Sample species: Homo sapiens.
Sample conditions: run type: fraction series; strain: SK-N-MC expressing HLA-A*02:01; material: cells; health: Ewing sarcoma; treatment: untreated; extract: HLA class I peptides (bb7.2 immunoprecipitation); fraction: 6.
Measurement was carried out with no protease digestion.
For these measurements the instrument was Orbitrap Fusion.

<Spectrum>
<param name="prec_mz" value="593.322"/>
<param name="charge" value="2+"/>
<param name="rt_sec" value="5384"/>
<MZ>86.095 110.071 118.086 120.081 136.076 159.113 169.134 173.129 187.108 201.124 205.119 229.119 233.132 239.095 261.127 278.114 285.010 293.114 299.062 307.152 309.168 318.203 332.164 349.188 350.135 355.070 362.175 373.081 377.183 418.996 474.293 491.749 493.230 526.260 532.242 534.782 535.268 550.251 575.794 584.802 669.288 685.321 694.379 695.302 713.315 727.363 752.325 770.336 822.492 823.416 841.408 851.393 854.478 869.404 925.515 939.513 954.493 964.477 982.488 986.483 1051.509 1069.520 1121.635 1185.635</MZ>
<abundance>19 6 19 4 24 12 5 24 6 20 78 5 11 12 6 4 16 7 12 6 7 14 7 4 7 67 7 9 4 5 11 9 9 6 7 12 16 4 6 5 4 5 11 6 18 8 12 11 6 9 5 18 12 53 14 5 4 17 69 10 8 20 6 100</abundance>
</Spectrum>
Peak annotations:
mz,ion
118.086,y1
854.478,y7
925.515,y8
261.127,b2
332.164,b3
939.513,b8
534.782,b9^2
229.119,y2-H2O
233.132,a2
584.802,prec-NH3^2
1185.635,prec
86.095,imm. L/I
110.071,imm. H
120.081,imm. F
ID: M[Oxidation]IAPLHFLEV
Estimated probability: 0.90
Competing matches: -
PTMs: oxidation on M1 | Share of listed intensity explained: 24% | Bonds covered: 4 of 9 | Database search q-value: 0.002 | Source protein: Jun dimerization protein 2 (JDP2, Q8WYK2) | Position in protein: 46-55 | Organism: Homo sapiens | Measured neutral mass: 1184.629 Da
Likely co-fragmented peptide: SLYEGYGVISV, charge 2, m/z 593.80; its peaks: b2 201.124, y2 205.119, y3 318.203, y5 474.293, b4 493.230, b5 550.251, y7 694.379, b6 713.315, b7 770.336, y8 823.416, b8 869.404, b9 982.488, y9 986.483, b10 1069.520